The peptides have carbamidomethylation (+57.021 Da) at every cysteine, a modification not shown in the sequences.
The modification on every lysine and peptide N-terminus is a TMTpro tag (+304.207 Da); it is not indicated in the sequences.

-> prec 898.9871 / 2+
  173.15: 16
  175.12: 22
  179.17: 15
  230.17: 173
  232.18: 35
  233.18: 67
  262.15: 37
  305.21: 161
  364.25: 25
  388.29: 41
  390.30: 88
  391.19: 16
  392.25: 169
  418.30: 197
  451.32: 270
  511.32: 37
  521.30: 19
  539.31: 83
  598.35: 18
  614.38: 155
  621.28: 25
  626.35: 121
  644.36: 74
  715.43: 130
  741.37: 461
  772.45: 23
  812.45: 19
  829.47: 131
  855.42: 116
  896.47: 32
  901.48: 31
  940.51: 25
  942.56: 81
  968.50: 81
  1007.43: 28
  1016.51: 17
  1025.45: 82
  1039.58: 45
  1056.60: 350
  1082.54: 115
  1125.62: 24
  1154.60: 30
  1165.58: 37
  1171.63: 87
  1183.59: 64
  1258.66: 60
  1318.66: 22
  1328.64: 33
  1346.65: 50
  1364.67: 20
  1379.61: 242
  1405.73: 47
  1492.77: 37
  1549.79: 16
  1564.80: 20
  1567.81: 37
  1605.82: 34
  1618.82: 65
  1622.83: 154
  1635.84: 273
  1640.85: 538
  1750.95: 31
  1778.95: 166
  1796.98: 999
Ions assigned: intact tag at 305.21, a1 at 364.25, b1 at 392.25, y1 at 451.32, a2 at 511.32, b2-H2O at 521.30, b2 at 539.31, a3 at 598.35, y2 at 614.38, b3 at 626.35, y3 at 715.43, b4 at 741.37, y4-NH3 at 812.45, y4 at 829.47, b5 at 855.42, a6 at 940.51, y5 at 942.56, b6 at 968.50, y6-NH3 at 1039.58, y6 at 1056.60, b7 at 1082.54, y7-NH3 at 1154.60, b8-H2O at 1165.58, y7 at 1171.63, b8 at 1183.59, y8 at 1258.66, a9 at 1318.66, b9-H2O at 1328.64, b9 at 1346.65, y9 at 1405.73, precursor at 1796.98
Interpretation: SFSN(deam)NLNTYK, probability 0.99
PTMs: deamidation on N4; Chemical formula: C68[13C]14H127N15[15N]4O25; Backbone bonds with an ion: 9 of 9; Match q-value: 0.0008; From protein: ATP-dependent 6-phosphofructokinase (PFKP, A0A9F2PLJ8); Position in protein: 376-385; Species: Python bivittatus; Neutral mass: 1795.960 Da

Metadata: Organism(s): Python bivittatus. Conditions of this sample: material: heart ventricle tissue; mixed: pooled feeding timepoints (TMT multiplex). Cleaved with trypsin. The mass spectrometer was Q Exactive HF-X. Peaks come from MaxQuant's processed lists, in which most multiply charged fragments are given as 1+.